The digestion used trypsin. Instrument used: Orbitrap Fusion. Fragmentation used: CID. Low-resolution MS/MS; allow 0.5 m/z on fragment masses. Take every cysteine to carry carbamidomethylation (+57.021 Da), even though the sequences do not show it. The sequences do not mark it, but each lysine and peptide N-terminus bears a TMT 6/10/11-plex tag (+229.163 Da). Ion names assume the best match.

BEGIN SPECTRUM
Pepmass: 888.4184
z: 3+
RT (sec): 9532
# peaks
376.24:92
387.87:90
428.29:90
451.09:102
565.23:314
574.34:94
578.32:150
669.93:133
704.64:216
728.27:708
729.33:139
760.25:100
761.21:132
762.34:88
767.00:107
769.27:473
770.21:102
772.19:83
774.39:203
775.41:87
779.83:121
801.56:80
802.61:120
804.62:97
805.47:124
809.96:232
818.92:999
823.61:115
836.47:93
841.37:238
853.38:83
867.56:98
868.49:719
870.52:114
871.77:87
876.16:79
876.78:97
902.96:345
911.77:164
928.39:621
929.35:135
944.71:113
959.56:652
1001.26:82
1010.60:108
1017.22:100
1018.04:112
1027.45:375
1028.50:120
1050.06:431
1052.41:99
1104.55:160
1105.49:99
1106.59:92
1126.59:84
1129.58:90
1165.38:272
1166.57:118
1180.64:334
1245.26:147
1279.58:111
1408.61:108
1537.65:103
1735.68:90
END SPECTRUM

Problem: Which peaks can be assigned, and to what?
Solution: 451.09 = y(3); 565.23 = y(4); 728.27 = y(5); 841.37 = y(6); 928.39 = y(7); 1027.45 = y(8); 1126.59 = y(9); 836.47 = b(5); 1165.38 = b(8); 1279.58 = b(9); 1408.61 = b(10); 704.64 = b(10)^2; 1537.65 = b(11); 769.27 = b(11)^2; 818.92 = b(12)^2; 1735.68 = b(13); 868.49 = b(13)^2; 911.77 = b(14)^2; 1050.06 = b(16)^2; 1180.64 = b(18)^2; 1245.26 = b(19)^2; 760.25 = b(11)-H2O^2; 809.96 = b(12)-H2O^2; 902.96 = b(14)-H2O^2; 959.56 = b(15)-H2O^2; 1052.41 = b(7) or y(17)^2; 729.33 = y(5) M+1; 929.35 = y(7) M+1; 1028.50 = y(8) M+1; 1166.57 = b(8) M+1

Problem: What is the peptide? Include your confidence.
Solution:
- GCIEM(ox)DTLNEEVVSLYNFER | 99%

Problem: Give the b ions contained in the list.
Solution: b5, b8, b9, b10, b11, b12, b13, b14, b16, b18 and b19.

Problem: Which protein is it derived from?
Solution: Laminin subunit alpha-5 (LAMA5, O15230), residues 2898 to 2917.

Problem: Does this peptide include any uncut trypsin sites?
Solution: There are none.